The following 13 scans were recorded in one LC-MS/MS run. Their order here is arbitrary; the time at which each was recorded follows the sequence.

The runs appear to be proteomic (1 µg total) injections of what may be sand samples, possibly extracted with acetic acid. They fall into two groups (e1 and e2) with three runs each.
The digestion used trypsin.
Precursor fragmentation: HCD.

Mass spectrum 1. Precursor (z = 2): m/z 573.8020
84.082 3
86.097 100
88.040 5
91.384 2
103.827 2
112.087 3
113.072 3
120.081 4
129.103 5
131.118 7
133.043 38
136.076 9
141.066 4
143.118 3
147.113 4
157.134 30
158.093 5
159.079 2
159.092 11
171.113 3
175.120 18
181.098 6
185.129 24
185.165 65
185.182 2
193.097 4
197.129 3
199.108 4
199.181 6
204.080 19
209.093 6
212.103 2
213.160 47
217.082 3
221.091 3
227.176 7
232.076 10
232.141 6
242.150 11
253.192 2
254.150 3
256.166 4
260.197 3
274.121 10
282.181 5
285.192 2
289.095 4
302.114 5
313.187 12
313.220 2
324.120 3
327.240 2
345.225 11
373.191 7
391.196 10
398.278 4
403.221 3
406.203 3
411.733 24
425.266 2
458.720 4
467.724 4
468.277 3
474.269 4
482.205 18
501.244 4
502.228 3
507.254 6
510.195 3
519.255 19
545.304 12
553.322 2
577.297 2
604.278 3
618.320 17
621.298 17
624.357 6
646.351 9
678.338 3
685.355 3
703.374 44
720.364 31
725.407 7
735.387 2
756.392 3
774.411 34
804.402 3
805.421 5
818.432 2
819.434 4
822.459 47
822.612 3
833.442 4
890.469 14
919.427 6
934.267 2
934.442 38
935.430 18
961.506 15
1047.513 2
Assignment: VLC[Carbamidomethyl]AGTAELGR [confident, 99%]
Assignments:
86.097 immonium L/I
185.165 a2
213.160 b2
703.374 y7
133.043 immonium C(cam)
934.442 y9
774.411 y8
204.080 int(C[Carbamidomethyl]A-28)
175.120 y1
545.304 y5
345.225 y3
232.076 int(C[Carbamidomethyl]A)
274.121 int(LC[Carbamidomethyl])
646.351 y6
373.191 b3
232.141 y2
158.093 y1-17
458.720 y9-18^2
289.095 int(C[Carbamidomethyl]AG)
474.269 y4
467.724 y9^2
143.118 int(LG-28)
112.087 immonium R-17
171.113 int(LG)
Probably co-isolated: ALAGIVNTSSGR (2+), giving b2 185.129, b3 256.166, b4 313.187, y4 406.203, y5 507.254, y6 621.298, y7 720.364, y9 890.469, y10 961.506
RT (min): 26.6

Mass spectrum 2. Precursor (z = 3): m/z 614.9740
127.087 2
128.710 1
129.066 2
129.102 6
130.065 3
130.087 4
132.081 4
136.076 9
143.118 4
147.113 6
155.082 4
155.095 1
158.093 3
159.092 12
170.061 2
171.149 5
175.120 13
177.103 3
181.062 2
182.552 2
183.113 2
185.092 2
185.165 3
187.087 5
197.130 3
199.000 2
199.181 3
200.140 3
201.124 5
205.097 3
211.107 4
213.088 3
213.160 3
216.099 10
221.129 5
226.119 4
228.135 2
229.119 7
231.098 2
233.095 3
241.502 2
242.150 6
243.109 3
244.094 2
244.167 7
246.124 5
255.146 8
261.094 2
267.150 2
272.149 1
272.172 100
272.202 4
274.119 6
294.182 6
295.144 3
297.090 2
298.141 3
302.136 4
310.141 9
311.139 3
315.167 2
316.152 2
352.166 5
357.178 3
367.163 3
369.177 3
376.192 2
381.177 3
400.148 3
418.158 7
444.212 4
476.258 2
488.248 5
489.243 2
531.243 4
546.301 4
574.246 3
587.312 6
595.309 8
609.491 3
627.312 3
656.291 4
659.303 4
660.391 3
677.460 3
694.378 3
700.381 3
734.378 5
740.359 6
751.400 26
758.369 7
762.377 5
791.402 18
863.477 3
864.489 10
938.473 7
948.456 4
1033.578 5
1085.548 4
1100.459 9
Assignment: SQSDIQVFFGFVTDPR [confident, 99%]
Assignments:
272.172 y2
791.402 y7
175.120 y1
216.099 b2
255.146 y2-17
418.158 b4
938.473 y8
758.369 b7
587.312 y5
740.359 b7-18
734.378 y6
352.166 int(FFG)
762.377 y13-17^2
488.248 y4
531.243 b5
659.303 b6
1085.548 y9
444.212 int(QSDI)
158.093 y1-17
400.148 b4-18
357.178 int(DIQ)
298.141 int(SDI-18)
316.152 int(SDI)
RT (min): 81.4

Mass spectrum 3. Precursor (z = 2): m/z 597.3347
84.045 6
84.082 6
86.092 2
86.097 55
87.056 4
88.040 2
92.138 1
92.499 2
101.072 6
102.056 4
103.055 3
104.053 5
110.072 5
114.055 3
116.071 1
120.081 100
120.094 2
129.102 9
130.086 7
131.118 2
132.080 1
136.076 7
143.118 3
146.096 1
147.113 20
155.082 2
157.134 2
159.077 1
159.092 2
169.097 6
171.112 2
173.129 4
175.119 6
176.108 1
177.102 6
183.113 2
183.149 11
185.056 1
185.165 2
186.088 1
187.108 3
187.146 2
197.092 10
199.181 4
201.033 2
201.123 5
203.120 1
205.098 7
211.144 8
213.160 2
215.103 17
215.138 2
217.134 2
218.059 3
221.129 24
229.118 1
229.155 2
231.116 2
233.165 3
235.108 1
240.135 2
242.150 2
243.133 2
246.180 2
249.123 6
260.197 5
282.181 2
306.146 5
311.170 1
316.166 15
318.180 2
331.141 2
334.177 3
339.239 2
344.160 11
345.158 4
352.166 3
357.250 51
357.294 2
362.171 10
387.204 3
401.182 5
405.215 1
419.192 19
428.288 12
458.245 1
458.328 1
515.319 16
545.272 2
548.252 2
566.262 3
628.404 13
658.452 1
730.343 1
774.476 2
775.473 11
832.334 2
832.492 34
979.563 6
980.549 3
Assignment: [Acetyl]-ATFGFLSAPLK [confident, 99%]
Assignments:
120.081 immonium F
86.097 immonium L/I
357.250 y3
832.492 y8
221.129 int(TF-28)
147.113 y1
419.192 b4
215.103 b2
515.319 y5
628.404 y6
428.288 y4
775.473 y7
183.149 int(PL-28)
344.160 b3-18
197.092 b2-18
362.171 b3
129.102 y1-18
211.144 int(PL)
205.098 int(FG)
130.086 y1-17
84.082 immonium K-17
249.123 int(TF)
979.563 y9
177.102 int(FG-28)
169.097 int(AP)
306.146 int(TFG)
260.197 y2
401.182 b4-18
201.123 int(LS)
173.129 int(LS-28)
114.055 b1
352.166 int(FGF)
334.177 a3
187.108 a2
566.262 b5
548.252 b5-18
339.239 y3-18
282.181 int(APL)
318.180 int(GFL)
183.113 int(LS-18)
405.215 int(GFLS)
159.077 int(SA)
RT (min): 75.3

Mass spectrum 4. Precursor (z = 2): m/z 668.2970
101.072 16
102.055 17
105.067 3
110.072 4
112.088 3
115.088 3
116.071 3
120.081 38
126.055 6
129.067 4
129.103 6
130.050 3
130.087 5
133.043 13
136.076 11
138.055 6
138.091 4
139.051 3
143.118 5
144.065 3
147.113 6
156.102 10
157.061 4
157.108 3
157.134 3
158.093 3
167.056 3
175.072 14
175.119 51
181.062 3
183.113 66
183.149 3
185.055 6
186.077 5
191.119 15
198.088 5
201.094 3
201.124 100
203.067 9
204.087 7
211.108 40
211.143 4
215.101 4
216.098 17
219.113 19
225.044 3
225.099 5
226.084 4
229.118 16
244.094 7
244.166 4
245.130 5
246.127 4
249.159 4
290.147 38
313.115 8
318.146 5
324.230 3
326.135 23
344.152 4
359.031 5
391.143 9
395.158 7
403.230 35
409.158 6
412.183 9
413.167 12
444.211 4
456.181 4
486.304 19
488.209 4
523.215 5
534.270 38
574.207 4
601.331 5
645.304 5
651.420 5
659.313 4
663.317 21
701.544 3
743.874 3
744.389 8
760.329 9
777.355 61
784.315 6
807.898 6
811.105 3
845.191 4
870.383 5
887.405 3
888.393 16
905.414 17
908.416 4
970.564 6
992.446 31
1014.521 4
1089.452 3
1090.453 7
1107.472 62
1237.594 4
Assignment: EVDSQNEMLDR [confident, 99%]
Assignments:
201.124 a2
1107.472 y9
777.355 y6
175.119 y1
211.108 b2-18
534.270 y4
290.147 y2
403.230 y3
992.446 y8
326.135 b3-18
663.317 y5
905.414 y7
102.055 a1
216.098 int(SQ)
888.393 y7-17
229.118 b2
101.072 immonium Q
175.072 int(DS-28)
413.167 b4-18
203.067 int(DS)
760.329 y6-17
244.094 int(NE)
1090.453 y9-17
185.055 int(DS-18)
784.315 b7-18
198.088 int(SQ-18)
645.304 y5-18
245.130 int(ML)
215.101 int(VD)
488.209 y8-17^2
226.084 int(NE-18)
444.211 y7-18^2
1089.452 y9-18
887.405 y7-18
112.088 immonium R-17
158.093 y1-17
157.108 y1-18
RT (min): 22.4

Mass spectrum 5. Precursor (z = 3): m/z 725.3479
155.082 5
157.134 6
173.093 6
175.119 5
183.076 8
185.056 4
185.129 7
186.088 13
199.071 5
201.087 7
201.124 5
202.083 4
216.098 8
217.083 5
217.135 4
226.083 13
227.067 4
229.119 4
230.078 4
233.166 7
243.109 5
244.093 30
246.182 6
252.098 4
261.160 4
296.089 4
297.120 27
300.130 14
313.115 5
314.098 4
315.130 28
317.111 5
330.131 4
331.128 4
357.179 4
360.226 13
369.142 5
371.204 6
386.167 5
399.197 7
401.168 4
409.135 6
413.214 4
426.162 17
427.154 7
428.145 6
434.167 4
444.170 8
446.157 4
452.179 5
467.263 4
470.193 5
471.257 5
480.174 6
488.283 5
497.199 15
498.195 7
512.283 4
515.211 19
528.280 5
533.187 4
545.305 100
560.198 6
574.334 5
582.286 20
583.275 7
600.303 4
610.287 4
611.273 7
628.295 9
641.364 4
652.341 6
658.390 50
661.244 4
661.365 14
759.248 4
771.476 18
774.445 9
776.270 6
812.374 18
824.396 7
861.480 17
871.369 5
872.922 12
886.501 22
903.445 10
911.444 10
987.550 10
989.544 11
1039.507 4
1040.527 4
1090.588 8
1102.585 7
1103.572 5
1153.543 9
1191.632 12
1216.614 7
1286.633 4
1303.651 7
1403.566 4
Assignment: EANEAIDQSNDTDLLGQNVK [confident, 99%]
Assignments:
545.305 y5
658.390 y6
244.093 int(NE)
315.130 b3
297.120 b3-18
886.501 y8
515.211 b5
771.476 y7
426.162 b4-18
497.199 b5-18
300.130 int(GQN)
360.226 y3
226.083 int(NE-18)
186.088 int(AN)
987.550 y9
628.295 b6
183.076 b2-18
216.098 int(QS)
444.170 b4
1303.651 y12
201.087 b2
185.129 int(AI)
1102.585 y10
399.197 int(GQNV)
1216.614 y11
611.273 b6-17
173.093 a2
157.134 int(AI-28)
246.182 y2
317.111 int(SND)
471.257 y4-17
528.280 y5-17
488.283 y4
201.124 int(ID-28)
313.115 int(DQS-18)
217.083 int(DT)
243.109 int(QN)
386.167 int(ANEA)
199.071 int(DT-18)
230.078 int(ND)
1286.633 y12-17
202.083 int(SN)
413.214 int(LGQN)
357.179 int(IDQ)
610.287 b6-18
600.303 y11-17^2
1403.566 b13
229.119 int(ID)
331.128 int(DQS)
641.364 y6-17
RT (min): 41.2

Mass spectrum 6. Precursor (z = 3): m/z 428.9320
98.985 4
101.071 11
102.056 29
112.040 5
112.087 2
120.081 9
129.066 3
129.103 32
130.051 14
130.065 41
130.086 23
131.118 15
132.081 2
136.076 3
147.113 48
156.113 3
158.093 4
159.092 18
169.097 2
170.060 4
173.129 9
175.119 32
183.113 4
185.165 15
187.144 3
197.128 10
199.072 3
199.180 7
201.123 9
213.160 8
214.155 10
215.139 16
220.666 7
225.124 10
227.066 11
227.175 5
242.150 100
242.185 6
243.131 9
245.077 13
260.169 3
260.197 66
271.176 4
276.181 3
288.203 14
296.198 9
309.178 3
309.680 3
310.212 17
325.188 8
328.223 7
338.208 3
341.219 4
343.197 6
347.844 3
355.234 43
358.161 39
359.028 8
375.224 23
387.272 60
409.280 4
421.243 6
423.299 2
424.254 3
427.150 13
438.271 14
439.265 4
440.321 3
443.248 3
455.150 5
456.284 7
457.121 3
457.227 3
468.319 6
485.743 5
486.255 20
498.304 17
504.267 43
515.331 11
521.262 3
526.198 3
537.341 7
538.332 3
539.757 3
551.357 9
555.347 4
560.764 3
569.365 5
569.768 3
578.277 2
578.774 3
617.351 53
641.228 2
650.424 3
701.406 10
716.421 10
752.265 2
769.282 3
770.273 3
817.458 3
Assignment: LQIITVIEDLK [confident, 99%]
Assignments:
242.150 b2
260.197 y2
617.351 y5
147.113 y1
355.234 b3
504.267 y4
358.161 int(IED)
129.103 y1-18
102.056 immonium E
375.224 y3
130.086 y1-17
486.255 y4-18
310.212 int(IIT-18)
215.139 int(IT)
185.165 int(VI-28)
245.077 int(ED)
227.066 int(ED-18)
101.071 immonium Q
225.124 b2-17
197.128 int(IT-18)
214.155 a2
716.421 y6
173.129 int(TV-28)
201.123 int(TV)
551.357 b5-18
213.160 int(VI)
199.180 int(II-28)
456.284 int(QIIT)
328.223 int(IIT)
242.185 y2-18
468.319 b4
227.175 int(II)
569.365 b5
183.113 int(TV-18)
443.248 int(TVIE)
650.424 b6-18
187.144 int(IT-28)
440.321 a4
457.227 int(VIED)
309.178 y5^2
338.208 b3-17
RT (min): 74.7

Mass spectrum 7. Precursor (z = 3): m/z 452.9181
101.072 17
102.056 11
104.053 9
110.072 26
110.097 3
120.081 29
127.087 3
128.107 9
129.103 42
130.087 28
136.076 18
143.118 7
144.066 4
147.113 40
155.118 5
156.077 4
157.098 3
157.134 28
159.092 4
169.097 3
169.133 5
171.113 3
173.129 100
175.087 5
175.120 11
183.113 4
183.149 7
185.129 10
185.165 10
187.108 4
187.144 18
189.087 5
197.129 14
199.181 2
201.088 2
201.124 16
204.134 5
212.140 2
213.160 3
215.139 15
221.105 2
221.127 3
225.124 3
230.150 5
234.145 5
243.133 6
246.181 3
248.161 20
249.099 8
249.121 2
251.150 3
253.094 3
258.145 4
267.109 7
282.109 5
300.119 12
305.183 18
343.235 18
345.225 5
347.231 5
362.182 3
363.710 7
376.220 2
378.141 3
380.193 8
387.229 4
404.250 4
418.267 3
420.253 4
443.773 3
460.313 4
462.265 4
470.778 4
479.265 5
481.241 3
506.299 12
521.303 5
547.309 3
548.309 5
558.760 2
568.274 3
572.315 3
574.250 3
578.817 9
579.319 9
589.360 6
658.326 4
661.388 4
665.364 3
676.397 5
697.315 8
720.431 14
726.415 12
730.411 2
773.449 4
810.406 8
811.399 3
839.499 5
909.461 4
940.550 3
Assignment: TVDTTLHEIVTK [confident, 99%]
Assignments:
173.129 a2
129.103 y1-18
147.113 y1
130.087 y1-17
110.072 immonium H
248.161 y2
201.124 b2
726.415 y6
102.056 immonium E
579.319 y10^2 13C
578.817 y10^2
380.193 int(LHE)
363.710 y6^2
589.360 y5
230.150 y2-18
521.303 y9^2
479.265 int(HEIV)
347.231 y3
839.499 y7
470.778 y8^2
460.313 y4
420.253 y7^2
462.265 y8-17^2
183.113 b2-18
481.241 int(TLHE)
940.550 y8
362.182 int(LHE-18)
RT (min): 34.6

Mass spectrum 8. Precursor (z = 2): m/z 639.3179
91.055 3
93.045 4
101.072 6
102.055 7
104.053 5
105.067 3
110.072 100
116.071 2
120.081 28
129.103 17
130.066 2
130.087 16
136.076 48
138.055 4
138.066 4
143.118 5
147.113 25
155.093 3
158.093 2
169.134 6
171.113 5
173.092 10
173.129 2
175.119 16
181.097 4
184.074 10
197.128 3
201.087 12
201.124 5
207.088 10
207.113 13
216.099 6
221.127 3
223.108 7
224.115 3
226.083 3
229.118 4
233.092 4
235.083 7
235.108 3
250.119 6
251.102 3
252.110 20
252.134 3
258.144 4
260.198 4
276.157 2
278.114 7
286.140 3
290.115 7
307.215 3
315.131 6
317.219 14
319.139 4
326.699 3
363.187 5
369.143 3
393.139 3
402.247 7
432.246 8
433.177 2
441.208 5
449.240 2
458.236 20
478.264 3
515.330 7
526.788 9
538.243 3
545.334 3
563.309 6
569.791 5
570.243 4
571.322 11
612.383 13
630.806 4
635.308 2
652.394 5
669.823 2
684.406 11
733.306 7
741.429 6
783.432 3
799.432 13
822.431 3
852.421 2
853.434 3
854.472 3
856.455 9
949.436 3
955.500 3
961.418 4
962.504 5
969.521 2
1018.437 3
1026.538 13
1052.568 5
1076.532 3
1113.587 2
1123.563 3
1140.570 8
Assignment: HNGFNYIDGLK [confident, 99%]
Assignments:
110.072 immonium H
136.076 immonium Y
120.081 immonium F
147.113 y1
252.110 b2
129.103 y1-18
130.087 y1-17
317.219 y3
1140.570 y10
432.246 y4
733.306 b6
278.114 int(NY)
235.083 b2-17
250.119 int(NY-28)
201.124 int(ID-28)
171.113 int(GL)
143.118 int(GL-28)
229.118 int(ID)
570.243 b5
630.806 prec-17^2
260.198 y2
961.418 b8
319.139 int(NGF)
1018.437 b9
545.334 y5
224.115 a2
822.431 y7
286.140 int(IDG)
RT (min): 37.5

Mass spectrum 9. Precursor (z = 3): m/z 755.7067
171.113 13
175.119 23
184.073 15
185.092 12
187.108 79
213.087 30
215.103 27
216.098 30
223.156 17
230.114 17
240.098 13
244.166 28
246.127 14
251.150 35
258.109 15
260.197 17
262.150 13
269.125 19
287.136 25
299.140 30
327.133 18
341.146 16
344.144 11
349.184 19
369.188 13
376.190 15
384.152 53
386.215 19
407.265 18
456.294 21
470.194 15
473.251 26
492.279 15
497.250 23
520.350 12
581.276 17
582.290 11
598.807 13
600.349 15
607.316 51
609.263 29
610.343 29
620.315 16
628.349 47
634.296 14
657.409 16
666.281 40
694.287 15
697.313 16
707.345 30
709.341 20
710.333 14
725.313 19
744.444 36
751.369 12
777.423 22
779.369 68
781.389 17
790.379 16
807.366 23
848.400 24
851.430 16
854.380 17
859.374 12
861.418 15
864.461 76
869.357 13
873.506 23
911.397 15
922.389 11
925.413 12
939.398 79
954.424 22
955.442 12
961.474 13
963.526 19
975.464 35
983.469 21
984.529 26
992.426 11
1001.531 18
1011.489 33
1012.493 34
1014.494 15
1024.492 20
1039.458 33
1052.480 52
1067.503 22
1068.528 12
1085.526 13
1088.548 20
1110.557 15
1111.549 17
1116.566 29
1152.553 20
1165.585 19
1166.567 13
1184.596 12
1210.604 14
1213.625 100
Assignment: DVEQHGIC[Carbamidomethyl]LPDQESHLFLK [confident, 99%]
Assignments:
1213.625 y10
939.398 b8
187.108 a2
779.369 b7
1052.480 b9
607.316 y10^2
666.281 b6
744.444 y6
609.263 b5
1116.566 y9
215.103 b2
984.529 y8-17
1024.492 a9
1001.531 y8
407.265 y3
260.197 y2
341.146 int(PDQ)
657.409 y5
911.397 a8
598.807 y10-17^2
961.474 y16^2
751.369 a7
520.350 y4
922.389 b8-17
344.144 b3
RT (min): 51.9

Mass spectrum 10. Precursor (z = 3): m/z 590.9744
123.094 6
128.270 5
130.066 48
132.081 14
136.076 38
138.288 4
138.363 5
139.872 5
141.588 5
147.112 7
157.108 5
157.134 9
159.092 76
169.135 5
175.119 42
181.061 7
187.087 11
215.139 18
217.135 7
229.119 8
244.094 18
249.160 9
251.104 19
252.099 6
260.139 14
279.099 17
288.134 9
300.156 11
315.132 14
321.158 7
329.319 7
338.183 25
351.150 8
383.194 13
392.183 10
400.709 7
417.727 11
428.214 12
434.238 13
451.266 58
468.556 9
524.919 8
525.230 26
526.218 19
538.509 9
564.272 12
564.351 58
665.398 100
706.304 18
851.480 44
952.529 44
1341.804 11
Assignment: QDAIDYLTWTLLYR [confident, 99%]
Assignments:
665.398 y5
159.092 immonium W
451.266 y3
564.351 y4
952.529 y7
851.480 y6
175.119 y1
136.076 immonium Y
525.230 b5-18
338.183 y2
251.104 int(DY-28)
526.218 b5-17
706.304 b6
244.094 b2
215.139 int(LT)
279.099 int(DY)
315.132 b3
260.139 int(TW-28)
434.238 y3-17
428.214 b4
300.156 int(DAI)
417.727 y6-17^2
392.183 int(IDY)
288.134 int(TW)
229.119 int(ID)
321.158 y2-17
157.108 y1-18
RT (min): 91.0

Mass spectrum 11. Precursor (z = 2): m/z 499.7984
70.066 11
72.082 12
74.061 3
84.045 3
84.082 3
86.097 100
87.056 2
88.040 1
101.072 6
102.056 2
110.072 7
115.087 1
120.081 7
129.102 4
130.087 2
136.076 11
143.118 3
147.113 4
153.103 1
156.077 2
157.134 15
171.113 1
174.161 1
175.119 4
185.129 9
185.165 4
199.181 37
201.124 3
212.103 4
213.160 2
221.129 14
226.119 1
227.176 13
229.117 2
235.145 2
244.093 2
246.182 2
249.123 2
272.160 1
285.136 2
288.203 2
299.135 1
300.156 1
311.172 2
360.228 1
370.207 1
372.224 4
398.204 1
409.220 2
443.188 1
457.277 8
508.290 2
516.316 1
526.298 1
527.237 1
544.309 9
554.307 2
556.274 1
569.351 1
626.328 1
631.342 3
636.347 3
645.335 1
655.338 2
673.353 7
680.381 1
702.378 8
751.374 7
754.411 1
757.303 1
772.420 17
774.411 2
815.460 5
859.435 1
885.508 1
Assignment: LIVESPNVK [confident, 99%]
Assignments:
86.097 immonium L/I
199.181 a2
772.420 y7
227.176 b2
72.082 immonium V
70.066 immonium P
544.309 y5
457.277 y4
673.353 y6
147.113 y1
212.103 int(PN)
129.102 y1-18
185.165 int(IV-28)
84.045 immonium E-18
84.082 immonium K-17
201.124 int(VE-28)
130.087 y1-17
311.172 int(PNV)
87.056 immonium N
102.056 immonium E
229.117 int(VE)
655.338 y6-18
246.182 y2
213.160 int(IV)
885.508 y8
299.135 int(SPN)
398.204 int(SPNV)
526.298 y5-18
754.411 y7-18
360.228 y3
RT (min): 25.9

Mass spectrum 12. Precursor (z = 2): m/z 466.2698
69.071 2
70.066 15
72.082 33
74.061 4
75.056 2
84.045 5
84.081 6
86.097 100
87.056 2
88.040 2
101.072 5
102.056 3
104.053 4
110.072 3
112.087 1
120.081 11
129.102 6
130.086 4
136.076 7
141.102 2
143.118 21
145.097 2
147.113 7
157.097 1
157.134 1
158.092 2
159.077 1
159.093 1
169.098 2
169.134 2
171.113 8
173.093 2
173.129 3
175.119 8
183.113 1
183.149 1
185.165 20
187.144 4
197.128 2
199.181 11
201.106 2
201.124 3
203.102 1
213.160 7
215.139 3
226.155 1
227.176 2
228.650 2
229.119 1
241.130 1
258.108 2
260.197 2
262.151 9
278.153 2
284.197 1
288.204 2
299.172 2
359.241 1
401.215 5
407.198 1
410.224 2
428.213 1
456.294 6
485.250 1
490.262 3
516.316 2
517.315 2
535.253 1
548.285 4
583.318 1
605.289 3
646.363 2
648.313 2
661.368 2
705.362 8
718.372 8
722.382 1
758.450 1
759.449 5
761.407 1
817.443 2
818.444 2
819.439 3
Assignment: LLGIQEMK [confident, 99%]
Assignments:
86.097 immonium L/I
199.181 a2
705.362 y6
147.113 y1
129.102 y1-18
84.081 immonium K-17
401.215 y7-17^2
84.045 immonium E-18
101.072 immonium Q
130.086 y1-17
104.053 immonium M
102.056 immonium E
818.444 y7
299.172 int(GIQ)
227.176 b2
278.153 y2
284.197 b3
428.213 int(GIQE)
407.198 y3
535.253 y4
RT (min): 38.1

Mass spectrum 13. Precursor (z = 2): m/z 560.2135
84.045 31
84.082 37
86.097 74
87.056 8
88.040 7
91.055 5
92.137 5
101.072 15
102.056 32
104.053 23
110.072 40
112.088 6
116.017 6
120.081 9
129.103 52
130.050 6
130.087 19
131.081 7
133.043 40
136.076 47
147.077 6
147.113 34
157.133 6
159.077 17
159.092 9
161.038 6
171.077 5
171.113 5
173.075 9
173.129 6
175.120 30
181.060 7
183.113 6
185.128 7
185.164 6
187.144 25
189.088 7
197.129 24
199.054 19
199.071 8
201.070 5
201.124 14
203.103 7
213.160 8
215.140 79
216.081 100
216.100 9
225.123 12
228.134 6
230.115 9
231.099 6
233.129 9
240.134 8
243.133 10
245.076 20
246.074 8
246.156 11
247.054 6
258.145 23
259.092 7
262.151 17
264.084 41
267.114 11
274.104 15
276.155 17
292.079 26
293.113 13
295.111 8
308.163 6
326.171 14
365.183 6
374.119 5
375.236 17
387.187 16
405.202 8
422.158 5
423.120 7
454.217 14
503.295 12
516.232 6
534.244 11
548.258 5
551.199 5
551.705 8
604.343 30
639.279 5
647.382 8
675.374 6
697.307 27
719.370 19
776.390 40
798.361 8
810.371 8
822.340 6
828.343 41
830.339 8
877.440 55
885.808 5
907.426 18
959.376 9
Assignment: C[Carbamidomethyl]MMYEEEK [confident, 99%]
Assignments:
129.103 y1-18
136.076 immonium Y
264.084 a2
828.343 y6
133.043 a1
84.082 immonium K-17
147.113 y1
102.056 immonium E
84.045 immonium E-18
697.307 y5
292.079 b2
104.053 immonium M
258.145 y2-18
130.087 y1-17
276.155 y2
387.187 y3-18
534.244 y4
959.376 y7
405.202 y3
551.705 prec-17^2
423.120 b3
516.232 y4-18
422.158 int(YEE)
551.199 prec-18^2
RT (min): 19.6